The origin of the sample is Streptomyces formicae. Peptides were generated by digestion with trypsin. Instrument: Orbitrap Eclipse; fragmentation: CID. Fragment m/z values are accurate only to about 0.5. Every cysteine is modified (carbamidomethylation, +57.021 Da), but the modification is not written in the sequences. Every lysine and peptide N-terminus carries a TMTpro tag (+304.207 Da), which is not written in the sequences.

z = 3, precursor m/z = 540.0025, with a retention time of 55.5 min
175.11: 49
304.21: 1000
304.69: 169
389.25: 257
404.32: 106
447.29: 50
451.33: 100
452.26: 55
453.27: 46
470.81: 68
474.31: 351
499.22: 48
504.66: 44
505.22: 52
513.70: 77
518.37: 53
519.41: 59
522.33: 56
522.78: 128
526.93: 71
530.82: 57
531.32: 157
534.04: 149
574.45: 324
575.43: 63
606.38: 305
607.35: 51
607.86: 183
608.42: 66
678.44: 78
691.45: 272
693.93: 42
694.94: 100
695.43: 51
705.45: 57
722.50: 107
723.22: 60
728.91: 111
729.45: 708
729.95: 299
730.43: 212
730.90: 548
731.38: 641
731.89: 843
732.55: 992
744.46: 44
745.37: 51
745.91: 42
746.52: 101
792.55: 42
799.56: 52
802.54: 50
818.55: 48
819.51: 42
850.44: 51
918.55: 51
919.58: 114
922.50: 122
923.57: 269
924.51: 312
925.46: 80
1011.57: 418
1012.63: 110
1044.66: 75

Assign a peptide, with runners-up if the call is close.
VGIPQPDKR
Confidence: 99%

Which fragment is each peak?
175.11: y1; 304.21: y2++; 722.50: y3; 474.31: y5++; 1044.66: y6; 522.78: y6++; 607.86: y8++; 404.32: b1; 574.45: b3; 799.56: b5; 1011.57: b7; 705.45: y3-NH3; 534.04: parent-H2O+++; 575.43: b3 isotope; 1012.63: b7 isotope

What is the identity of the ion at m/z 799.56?
You are looking at b5 at m/z 799.56, which corresponds to the first 5 residues (VGIPQ), charge 1+.